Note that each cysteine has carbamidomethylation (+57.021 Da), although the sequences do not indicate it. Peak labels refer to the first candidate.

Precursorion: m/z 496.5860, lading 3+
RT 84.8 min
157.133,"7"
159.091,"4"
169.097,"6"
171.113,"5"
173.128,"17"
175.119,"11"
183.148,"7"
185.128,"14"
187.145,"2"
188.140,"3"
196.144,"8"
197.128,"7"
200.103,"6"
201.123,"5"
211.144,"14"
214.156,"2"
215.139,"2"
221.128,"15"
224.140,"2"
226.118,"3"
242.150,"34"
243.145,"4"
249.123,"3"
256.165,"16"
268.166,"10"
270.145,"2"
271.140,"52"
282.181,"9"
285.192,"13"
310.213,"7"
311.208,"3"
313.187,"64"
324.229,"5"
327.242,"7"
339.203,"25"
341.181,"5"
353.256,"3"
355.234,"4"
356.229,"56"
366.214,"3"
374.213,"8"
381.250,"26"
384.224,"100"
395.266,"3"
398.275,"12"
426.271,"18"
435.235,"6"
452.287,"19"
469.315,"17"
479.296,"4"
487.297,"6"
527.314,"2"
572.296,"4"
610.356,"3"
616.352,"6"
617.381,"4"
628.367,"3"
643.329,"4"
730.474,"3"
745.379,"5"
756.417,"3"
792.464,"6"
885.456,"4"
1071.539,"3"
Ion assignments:
- y1 +R, 175.119
- y3 +PY, 435.235
- y4 +H, 572.296
- y5 +A, 643.329
- y6 +L, 756.417
- y7 +E, 885.456
- y8 +W, 1071.539
- b2 +TF, 249.123
- a2, 221.128
- imm W, 159.091
Possible sequences:
#1 TFPAWELAHPYR (90%)
Modified residues: none | Monoisotopic mass: 1486.7357 Da | Precursor mass error: +0.3 ppm | Matched intensity: 8% | Bond coverage: 8 of 11

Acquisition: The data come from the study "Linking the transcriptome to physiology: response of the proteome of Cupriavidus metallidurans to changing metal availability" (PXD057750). Taxon: Cupriavidus metallidurans CH34. Recorded for this sample: medium: Tris-buffered mineral salt medium with sodium gluconate. Digestion protease: trypsin. Instrument = Orbitrap Exploris 480; fragmentation = HCD.